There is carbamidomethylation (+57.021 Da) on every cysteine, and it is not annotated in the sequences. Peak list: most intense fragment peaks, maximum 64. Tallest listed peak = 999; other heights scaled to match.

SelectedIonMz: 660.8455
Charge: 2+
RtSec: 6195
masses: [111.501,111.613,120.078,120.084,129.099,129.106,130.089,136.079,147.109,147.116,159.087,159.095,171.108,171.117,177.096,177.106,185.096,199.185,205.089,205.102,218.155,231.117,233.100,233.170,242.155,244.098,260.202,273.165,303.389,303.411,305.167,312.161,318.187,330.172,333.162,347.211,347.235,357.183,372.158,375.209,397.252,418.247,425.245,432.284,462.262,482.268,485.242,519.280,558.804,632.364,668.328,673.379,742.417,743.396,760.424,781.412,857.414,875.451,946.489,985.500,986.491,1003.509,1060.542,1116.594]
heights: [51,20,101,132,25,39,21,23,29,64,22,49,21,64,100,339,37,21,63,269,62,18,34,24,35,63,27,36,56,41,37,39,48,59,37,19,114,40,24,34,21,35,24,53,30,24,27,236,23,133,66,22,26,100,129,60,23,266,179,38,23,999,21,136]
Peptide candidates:
1) GFIGADQLGDSLK	0.99
Mods: none | Molecular formula: C58H93N15O20 | Theoretical neutral mass: 1319.6721 Da | Share of listed intensity explained: 49% | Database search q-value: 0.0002 | Protein match: Malate dehydrogenase, mitochondrial (Mdh2, Q9VEB1) | Position in protein: 79-91 | Organism: Drosophila melanogaster | Precursor neutral mass: 1319.676 Da | Peptide ends: one end was not made by the enzyme | Residues whose order the peaks leave open: G1-F2, S11-K13
Assignments: 130.089 [y1-NH3], 347.235 [y3], 462.262 [y4], 519.280 [y5], 558.804 [y11^2], 632.364 [y6], 742.417 [y7-H2O], 743.396 [y7-NH3], 760.424 [y7], 875.451 [y8], 946.489 [y9], 985.500 [y10-H2O], 986.491 [y10-NH3], 1003.509 [y10], 1116.594 [y11]

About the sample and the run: Taxonomy: Drosophila melanogaster. The study maps mitochondrial protein methylation in Drosophila larvae using stable isotope labelling of amino acids in flies (methyl-SILAF) on holidic food. These runs appear to test whether folate species contribute methyl groups to proteins: larvae were fed heavy-labelled serine and total lysates were compared with a background run. The digesting enzyme was trypsin. Fragmentation type: HCD.